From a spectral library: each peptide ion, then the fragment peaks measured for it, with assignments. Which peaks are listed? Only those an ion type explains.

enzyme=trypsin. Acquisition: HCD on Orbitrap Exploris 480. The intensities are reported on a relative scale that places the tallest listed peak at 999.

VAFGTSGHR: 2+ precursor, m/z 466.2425
(832.412 372)(y8+)  (761.374 999)(y7+)  (743.361 48)(y7-H2O+)  (614.304 919)(y6+)  (596.290 109)(y6-H2O+)  (557.284 191)(y5+)  (456.235 243)(y4+)  (416.708 101)(y8++)
(381.190 340)(y7++)  (372.184 208)(y7-H2O++)  (369.202 110)(y3+)  (307.658 60)(y6++)  (298.651 73)(y6-H2O++)  (279.144 63)(y5++)  (270.140 86)(y5-H2O++)  (219.114 71)(int. AF)
(205.099 60)(int. FG)  (191.119 111)(int. AF-CO)  (175.120 151)(y1+)  (171.114 425)(b2+)  (143.119 475)(a2+)  (120.081 650)(imm(F))  (110.072 35)(imm(H))
Chance of being right: 99%

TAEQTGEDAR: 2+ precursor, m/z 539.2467
(976.432 151)(y9+)  (905.403 554)(y8+)  (887.391 227)(y8-H2O+)  (776.357 552)(y7+)  (759.336 301)(y7-NH3+)  (648.300 958)(y6+)  (547.251 696)(y5+)  (379.678 124)(y7-H2O++)
(361.184 201)(y3+)  (302.137 183)(b3+)  (258.111 133)(int. EQ)  (246.158 772)(y2+)  (240.100 291)(int. EQ-H2O)  (175.121 214)(y1+)  (173.093 820)(b2+)  (145.098 999)(a2+)
(102.056 166)(imm(E))  (101.072 211)(imm(Q))
Chance of being right: 99%

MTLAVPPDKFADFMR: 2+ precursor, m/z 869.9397
(1323.659 68)(y11+ iso1)  (1322.660 64)(y11+)  (1223.597 999)(y10+)  (1206.573 43)(y10-NH3+)  (1127.541 73)(y9+ iso1)  (1126.545 64)(y9+)  (1029.492 69)(y8+)  (914.462 108)(y7+)
(786.362 47)(y6+)  (612.802 548)(y10++ iso1)  (612.302 532)(y10++)  (563.775 54)(y9++)  (453.230 116)(y3+)  (417.219 372)(b4+)  (389.224 96)(a4+)  (385.247 61)(int. TLAV)
(346.183 206)(b3+)  (328.170 179)(b3-H2O+)  (286.178 123)(int. TLA)  (233.097 91)(b2+)  (185.130 35)(int. LA)  (175.120 38)(y1+)  (120.082 56)(imm(F))  (104.053 56)(imm(M))
Chance of being right: 99%

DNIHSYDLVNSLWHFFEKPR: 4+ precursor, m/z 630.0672
(1146.589 142)(y8+)  (1057.502 69)(b9+)  (960.507 446)(y7+)  (958.431 591)(b8+)  (941.410 54)(b8-NH3+)  (930.442 86)(a8+)  (845.347 799)(b7+)  (823.451 384)(y6+)
(780.916 228)(y12++ iso1)  (780.416 174)(y12++)  (771.902 120)(y12-NH3++)  (731.381 999)(y11++ iso1)  (730.879 904)(y11++)  (730.321 61)(b6+)  (722.368 297)(y11-NH3++)  (721.874 80)(y11-H2O++)
(676.379 245)(y5+)  (674.358 320)(y10++ iso1)  (673.859 316)(y10++)  (573.798 255)(y8++)  (567.257 85)(b5+)  (565.290 76)(y8-NH3++)  (529.315 85)(y4+)  (503.190 84)(int. HSYD)
(480.759 258)(y7++)  (480.221 129)(b4+)  (423.177 91)(b7++)  (400.268 164)(y3+)  (324.148 65)(int. WH)  (315.167 113)(a3+)  (272.173 123)(y2+)  (230.079 59)(b2+)
(202.083 102)(a2+)  (159.092 90)(imm(W))  (110.072 162)(imm(H))
Chance of being right: 99%